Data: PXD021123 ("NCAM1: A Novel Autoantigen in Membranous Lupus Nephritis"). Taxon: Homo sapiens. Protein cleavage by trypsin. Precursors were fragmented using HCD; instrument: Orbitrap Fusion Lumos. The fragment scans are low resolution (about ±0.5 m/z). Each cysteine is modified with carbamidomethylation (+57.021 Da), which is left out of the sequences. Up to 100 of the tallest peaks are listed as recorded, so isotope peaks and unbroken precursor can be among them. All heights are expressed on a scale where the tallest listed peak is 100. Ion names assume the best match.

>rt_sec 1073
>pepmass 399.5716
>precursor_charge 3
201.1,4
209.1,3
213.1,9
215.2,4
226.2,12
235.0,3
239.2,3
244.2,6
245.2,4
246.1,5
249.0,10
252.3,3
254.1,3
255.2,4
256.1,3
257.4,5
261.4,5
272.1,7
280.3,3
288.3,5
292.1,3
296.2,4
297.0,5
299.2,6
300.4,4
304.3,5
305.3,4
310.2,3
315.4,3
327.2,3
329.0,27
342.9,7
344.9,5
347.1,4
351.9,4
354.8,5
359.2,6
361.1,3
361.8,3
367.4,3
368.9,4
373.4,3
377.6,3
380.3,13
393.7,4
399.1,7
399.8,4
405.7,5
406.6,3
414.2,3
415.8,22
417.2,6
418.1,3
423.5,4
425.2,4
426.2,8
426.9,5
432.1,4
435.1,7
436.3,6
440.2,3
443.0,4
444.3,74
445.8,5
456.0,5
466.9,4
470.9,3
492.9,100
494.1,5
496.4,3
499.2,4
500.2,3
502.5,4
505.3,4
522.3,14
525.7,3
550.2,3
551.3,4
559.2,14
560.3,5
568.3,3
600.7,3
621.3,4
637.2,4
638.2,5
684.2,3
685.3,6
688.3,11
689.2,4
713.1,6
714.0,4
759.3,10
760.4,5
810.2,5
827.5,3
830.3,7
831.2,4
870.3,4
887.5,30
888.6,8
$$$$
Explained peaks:
417.2	y3
559.2	y4
688.3	y5
759.3	y6
380.3	y6^2
830.3	y7
415.8	y7^2
887.5	y8
444.3	y8^2
492.9	y9^2
329.0	y9^3
213.1	b2
638.2	b7
560.3	y4 iso1
689.2	y5 iso1
760.4	y6 iso1
831.2	y7 iso1
888.6	y8 iso1
Candidate sequences:
1. VIPGAAEK(+14.02)IER	very likely, 85%
Elemental formula: C53H93N15O16 | Theoretical neutral mass: 1195.6925 Da | Mass error: +0.4 ppm | Matched intensity: 49% | Cleavages seen: 7 of 10 | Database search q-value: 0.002 | From protein: Septin-2 (SEPTIN2, Q15019) | Taxon: Homo sapiens